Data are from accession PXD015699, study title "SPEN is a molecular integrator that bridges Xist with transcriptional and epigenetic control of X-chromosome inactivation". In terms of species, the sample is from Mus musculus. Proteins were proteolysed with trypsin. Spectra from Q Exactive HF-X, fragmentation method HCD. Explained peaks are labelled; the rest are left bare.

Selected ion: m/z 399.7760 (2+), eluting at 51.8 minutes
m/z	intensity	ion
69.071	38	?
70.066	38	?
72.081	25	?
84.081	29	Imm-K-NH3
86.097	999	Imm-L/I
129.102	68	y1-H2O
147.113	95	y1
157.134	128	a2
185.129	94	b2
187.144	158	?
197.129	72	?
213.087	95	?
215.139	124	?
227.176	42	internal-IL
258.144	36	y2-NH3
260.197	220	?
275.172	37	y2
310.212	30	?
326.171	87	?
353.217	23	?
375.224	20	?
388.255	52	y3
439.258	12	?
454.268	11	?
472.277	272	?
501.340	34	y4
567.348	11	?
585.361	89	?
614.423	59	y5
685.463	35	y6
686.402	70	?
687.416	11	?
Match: LAILLQK
Certainty: leaning
Runners-up: LALLLQK (doubtful)
Leucine and isoleucine cannot be told apart here.